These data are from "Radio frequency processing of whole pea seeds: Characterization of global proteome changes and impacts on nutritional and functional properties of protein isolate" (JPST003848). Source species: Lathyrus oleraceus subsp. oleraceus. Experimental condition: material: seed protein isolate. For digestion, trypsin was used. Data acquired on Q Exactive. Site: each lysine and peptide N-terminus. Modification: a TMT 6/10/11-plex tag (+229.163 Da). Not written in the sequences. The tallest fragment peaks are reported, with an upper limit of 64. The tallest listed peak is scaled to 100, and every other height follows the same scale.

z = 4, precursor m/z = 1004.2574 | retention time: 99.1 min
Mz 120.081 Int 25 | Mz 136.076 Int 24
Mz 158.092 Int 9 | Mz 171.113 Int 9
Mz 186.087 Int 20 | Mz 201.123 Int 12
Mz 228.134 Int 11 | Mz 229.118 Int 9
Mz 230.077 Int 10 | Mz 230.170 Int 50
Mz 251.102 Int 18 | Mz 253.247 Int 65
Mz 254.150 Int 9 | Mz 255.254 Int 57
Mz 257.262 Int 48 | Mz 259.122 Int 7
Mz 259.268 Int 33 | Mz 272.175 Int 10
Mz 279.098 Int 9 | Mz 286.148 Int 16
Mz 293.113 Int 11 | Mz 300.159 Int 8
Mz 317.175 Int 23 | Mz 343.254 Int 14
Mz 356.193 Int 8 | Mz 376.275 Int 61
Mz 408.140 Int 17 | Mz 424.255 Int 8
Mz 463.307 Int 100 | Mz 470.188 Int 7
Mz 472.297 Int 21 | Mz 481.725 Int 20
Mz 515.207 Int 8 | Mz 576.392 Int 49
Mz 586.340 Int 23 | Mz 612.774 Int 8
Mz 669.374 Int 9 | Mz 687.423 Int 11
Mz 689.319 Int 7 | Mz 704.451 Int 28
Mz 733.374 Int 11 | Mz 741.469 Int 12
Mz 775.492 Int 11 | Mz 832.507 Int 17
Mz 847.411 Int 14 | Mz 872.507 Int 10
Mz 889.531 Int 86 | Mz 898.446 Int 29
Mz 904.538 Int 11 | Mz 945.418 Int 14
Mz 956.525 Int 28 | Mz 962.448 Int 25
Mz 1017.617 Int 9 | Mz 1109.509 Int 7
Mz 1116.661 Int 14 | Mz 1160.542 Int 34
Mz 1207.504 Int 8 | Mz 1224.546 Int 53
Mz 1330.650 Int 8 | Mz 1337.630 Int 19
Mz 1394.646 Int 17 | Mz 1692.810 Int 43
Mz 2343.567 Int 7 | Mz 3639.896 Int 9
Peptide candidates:
- LENM(+15.99)NDFDLGLNALDYEVWLGDDNIGGAQLSK (near certain, 99%)
Formula: C171[13C]8H275N41[15N]2O59S
Theoretical neutral mass: 4012.9770 Da
Precursor error: +5.8 ppm
Intensity explained: 71%
Backbone bonds with an ion: 19 of 31
Taxon: Pisum sativum
Precursor neutral mass: 4013.000 Da
Order taken from the database: L11-A13, L14-D23, N24-I25
Matched peaks: 120.08 [imm. F] | 136.08 [imm. Y] | 158.09 [NA-CO internal] | 171.11 [LG internal] | 186.09 [NA internal] | 201.12 [LS internal] | 228.13 [LN internal] | 229.12 [DL internal] | 230.08 [ND internal] | 230.17 [cleaved tag] | 251.10 [DY-CO internal] | 279.10 [DY internal] | 293.11 [YE internal] | 343.25 [b1+] | 356.19 [GLNA internal] | 376.28 [y1+] | 408.14 [DYE internal] | 463.31 [y2+] | 472.30 [b2+] | 576.39 [y3+] | 586.34 [b3+] | 669.37 [b4-CH4SO+] | 687.42 [y4-NH3+] | 704.45 [y4+] | 733.37 [b4+] | 775.49 [y5+] | 832.51 [y6+] | 847.41 [b5+] | 872.51 [y7-NH3+] | 889.53 [y7+] | 898.45 [b6-CH4SO+] | 945.42 [b6-NH3+] | 962.45 [b6+] | 1109.51 [b7+] | 1116.66 [y9+] | 1160.54 [b8-CH4SO+] | 1207.50 [b8-NH3+] | 1224.55 [b8+] | 1330.65 [b10-CH4SO+] | 1337.63 [b9+] | 1394.65 [b10+] | 1692.81 [b13+]
Another precursor seems to contribute: LIGVEYIISDDIFETLPPEEQK, 3+, precursor 1002.89. Ions: 741.47 [b5+] | 904.54 [b6+] | 956.53 [y6+] | 1017.62 [b7+]